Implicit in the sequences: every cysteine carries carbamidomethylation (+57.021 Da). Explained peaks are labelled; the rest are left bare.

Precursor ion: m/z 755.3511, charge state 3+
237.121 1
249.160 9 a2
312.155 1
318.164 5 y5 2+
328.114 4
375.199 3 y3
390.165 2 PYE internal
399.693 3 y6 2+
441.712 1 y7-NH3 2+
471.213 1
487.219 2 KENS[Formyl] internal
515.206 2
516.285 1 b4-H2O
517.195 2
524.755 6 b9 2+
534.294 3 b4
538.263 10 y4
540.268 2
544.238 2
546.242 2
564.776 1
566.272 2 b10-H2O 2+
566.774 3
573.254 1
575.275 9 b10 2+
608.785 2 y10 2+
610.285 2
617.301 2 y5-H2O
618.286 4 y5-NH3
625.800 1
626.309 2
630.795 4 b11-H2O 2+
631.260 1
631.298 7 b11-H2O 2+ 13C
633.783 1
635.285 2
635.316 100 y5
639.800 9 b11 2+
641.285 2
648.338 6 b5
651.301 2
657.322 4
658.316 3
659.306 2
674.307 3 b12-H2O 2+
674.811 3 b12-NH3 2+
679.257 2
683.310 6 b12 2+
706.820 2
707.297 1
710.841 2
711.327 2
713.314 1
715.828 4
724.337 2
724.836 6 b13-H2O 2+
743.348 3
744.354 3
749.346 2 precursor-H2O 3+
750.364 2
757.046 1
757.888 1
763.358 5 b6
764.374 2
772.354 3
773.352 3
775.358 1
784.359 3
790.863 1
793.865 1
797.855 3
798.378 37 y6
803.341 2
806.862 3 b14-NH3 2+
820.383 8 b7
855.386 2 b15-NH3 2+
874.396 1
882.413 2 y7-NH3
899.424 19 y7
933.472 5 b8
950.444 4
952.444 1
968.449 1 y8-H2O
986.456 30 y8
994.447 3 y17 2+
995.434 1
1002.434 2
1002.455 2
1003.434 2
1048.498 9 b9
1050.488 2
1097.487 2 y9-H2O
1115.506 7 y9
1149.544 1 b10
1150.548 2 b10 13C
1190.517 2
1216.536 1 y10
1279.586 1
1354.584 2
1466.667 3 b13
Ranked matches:
1. YIKENS[Formyl]GIDTESTYPYEAR: 0.45
2. YIKENS[Formyl]GLDTESTYPYEAR: 0.45
Measured neutral mass: 2263.031 Da

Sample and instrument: The sample comes from Adineta vaga. The sample: material: whole animal soluble protein extract. Digestion of the proteins employed trypsin. MS instrument: timsTOF Pro.